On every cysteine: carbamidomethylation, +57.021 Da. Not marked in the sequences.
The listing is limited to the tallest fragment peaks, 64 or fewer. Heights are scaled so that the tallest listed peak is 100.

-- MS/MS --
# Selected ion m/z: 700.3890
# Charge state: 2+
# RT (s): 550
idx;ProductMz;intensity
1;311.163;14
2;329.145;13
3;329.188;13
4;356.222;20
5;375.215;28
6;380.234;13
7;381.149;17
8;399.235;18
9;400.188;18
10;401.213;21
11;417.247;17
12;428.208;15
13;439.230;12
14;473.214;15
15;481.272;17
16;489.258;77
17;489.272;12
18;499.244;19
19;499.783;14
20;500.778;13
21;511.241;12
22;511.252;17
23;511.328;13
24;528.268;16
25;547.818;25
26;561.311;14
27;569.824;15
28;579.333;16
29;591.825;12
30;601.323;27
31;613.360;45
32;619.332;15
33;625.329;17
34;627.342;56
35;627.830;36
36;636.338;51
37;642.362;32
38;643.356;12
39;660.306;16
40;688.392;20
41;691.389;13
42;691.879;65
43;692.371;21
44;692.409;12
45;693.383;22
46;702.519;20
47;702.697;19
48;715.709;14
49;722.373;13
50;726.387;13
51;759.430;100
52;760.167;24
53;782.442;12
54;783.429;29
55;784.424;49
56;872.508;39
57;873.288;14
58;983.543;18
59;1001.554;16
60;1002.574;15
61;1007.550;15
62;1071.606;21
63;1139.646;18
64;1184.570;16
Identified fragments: 311.163: b3-H2O; 329.145: internal EAQ; 375.215: y3; 489.272: y4; 511.252: b5-NH3; 528.268: b5; 561.311: b11-NH3++; 569.824: b11++; 591.825: y11-H2O++; 627.342: b12++; 627.830: y12-NH3++; 636.338: y12++; 688.392: y6; 691.389: precursor-H2O++; 691.879: precursor-NH3++; 759.430: y7; 783.429: b8; 872.508: y8; 983.543: y9-NH3; 1007.550: b10-H2O; 1071.606: y10
Best candidate: KAEAQIAAKNLDK
Confidence: almost certain
PTMs: none; Monoisotopic mass: 1398.7831 Da; Error: -14.0 ppm; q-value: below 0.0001; Neutral mass: 1398.763 Da

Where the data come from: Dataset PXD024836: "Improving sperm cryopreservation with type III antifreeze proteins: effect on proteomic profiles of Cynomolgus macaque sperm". Sample conditions: organism: Macaca fascicularis; material: sperm. Protein digestion was performed with trypsin. The mass spectrometer used for acquisition was timsTOF Pro.